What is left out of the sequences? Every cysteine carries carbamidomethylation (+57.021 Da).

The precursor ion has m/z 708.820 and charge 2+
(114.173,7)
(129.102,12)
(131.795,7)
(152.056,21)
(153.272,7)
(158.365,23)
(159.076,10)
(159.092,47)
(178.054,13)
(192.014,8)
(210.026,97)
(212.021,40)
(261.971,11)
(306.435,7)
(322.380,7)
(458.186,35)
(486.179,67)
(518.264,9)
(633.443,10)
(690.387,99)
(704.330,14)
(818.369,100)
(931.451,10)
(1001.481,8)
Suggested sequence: (-17.03)-QGMWLNADQQSR
Probability: 90%
Modifications: cyclisation to pyroglutamate on the N-terminus
Calculated mass: 1415.6252 Da
Bonds covered: 4 of 11
From protein: Aerobic glycerol-3-phosphate dehydrogenase (glpD, P13035)
Residues: 473-484
Order not fixed by the main ion series: Q1-W4, A7-D8, Q9-R12
Fragment assignments: {"518.26": "y4+", "704.33": "y6+", "818.37": "y7+", "931.45": "y8+", "486.18": "b4+", "159.09": "imm. W"}

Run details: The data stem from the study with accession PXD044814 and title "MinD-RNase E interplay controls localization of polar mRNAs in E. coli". Source species: Escherichia coli. Protease for the digest: trypsin. What were the spectra measured on? Q Exactive Plus. Fragment peaks have been charge-reduced to 1+ wherever their charge could be determined.